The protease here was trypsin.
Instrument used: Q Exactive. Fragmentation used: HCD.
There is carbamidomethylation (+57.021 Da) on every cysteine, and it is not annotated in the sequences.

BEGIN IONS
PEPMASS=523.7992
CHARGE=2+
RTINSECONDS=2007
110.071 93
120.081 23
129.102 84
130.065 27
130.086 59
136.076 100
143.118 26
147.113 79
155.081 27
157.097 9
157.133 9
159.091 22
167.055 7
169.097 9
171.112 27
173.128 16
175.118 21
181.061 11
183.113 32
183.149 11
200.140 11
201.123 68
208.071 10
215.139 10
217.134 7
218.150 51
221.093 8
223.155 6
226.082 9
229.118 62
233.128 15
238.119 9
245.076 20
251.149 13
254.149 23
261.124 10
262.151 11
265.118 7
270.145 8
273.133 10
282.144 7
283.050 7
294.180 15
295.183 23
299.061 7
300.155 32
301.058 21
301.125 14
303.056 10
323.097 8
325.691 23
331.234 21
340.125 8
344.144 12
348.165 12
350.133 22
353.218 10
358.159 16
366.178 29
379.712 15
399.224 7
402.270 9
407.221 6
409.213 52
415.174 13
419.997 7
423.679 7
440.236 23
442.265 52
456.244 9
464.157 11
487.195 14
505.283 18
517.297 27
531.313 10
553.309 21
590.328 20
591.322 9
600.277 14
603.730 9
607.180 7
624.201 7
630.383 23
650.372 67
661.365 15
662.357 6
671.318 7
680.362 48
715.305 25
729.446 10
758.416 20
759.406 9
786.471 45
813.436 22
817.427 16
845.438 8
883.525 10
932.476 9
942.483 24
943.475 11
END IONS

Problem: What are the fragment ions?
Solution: y1 (147.113), y2 (218.150), y3 (331.234), y4 (402.270), y5 (531.313), y6 (630.383), y7 (729.446), y8 (786.471), y9 (883.525), y9^2 (442.265), b2 (261.124), y1-H2O (129.102), y1-NH3 (130.086), y2-H2O (200.140), y2-NH3 (201.123), a2 (233.128), PGV internal (254.149), VEA-H2O internal (282.144), VEA internal (300.155), PGVV internal (353.218), VVEA internal (399.224), imm. Y (136.076)

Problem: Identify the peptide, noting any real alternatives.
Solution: {"YPGVVEAIAK": "99%"}

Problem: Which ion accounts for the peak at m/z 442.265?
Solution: m/z 442.265, ion y9^2, the last 9 residues (PGVVEAIAK), charge 2+.

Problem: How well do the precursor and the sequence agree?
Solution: The mass error is +2.9 ppm, as the calculated m/z is 523.7977.

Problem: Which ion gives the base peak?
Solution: The signal at m/z 136.076 corresponds to imm. Y, namely the immonium ion of tyrosine.

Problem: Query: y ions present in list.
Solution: y1, y2, y3, y4, y5, y6, y7, y8 and y9.